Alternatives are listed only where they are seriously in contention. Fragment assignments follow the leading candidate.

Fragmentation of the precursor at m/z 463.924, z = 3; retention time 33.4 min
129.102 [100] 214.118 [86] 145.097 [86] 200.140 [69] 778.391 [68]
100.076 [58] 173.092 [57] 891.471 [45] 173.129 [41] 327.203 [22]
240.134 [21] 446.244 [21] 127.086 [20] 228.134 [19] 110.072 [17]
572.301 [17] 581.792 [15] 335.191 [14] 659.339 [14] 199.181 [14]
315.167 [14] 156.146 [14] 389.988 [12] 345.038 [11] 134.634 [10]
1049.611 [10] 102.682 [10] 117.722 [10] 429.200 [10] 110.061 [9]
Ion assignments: 145.097 = a2 | 173.092 = b2 | 315.167 = int(TVN) | 327.203 = int(VNL) | 335.191 = y3 | 446.244 = y8++ | 778.391 = y7 | 891.471 = y8
Assignment: ATVNLLGEEKKST (prob. 0.90)
Molecular formula: C59H104N16O22; Share of listed intensity explained: 36%; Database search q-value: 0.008; Precursor neutral mass: 1388.750 Da

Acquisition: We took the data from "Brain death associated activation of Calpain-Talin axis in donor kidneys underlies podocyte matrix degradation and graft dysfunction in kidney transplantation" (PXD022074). Material from Homo sapiens was analysed. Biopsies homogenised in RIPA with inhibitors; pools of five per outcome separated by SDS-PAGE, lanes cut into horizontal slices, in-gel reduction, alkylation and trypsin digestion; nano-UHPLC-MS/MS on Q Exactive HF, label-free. Experimental condition: run type: fraction series; material: kidney cortex biopsy, pooled; fraction: gel slice 21. Enzyme: trypsin. Acquisition was done on Q Exactive HF.